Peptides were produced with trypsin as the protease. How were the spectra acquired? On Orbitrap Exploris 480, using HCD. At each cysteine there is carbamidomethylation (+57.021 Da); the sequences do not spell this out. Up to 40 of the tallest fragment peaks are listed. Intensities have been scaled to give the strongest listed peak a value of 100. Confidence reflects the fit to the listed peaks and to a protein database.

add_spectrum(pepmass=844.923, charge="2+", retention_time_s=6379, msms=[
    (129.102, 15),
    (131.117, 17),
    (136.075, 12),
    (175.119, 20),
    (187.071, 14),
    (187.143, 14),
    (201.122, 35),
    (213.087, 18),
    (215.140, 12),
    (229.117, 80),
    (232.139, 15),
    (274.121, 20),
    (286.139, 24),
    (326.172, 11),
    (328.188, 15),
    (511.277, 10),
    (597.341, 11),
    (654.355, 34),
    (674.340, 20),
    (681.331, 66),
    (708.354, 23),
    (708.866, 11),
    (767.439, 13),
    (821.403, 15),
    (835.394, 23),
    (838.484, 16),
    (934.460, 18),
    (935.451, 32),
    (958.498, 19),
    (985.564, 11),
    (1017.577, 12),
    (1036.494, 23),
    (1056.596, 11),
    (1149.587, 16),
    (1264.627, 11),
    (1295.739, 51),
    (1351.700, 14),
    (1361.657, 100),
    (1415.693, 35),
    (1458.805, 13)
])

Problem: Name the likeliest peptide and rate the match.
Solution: DLVPDLTNFYAQHR (prob. 0.99)

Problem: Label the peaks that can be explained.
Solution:
imm. Y 136.075
y1 175.119
internal LT-CO 187.143
a2 201.122
internal PD 213.087
internal LT 215.140
b2 229.117
internal PDL 326.172
b3 328.188
y4 511.277
y5 674.340
y11^2 681.331
y6 821.403
y7 935.451
y8 1036.494
y9 1149.587
y10 1264.627
y11 1361.657
Likely also present: LCPDM(+15.99)AFAIGPLPDR (2+), giving b2 274.121, y6 654.355, y7 767.439, y8 838.484, y13 1415.693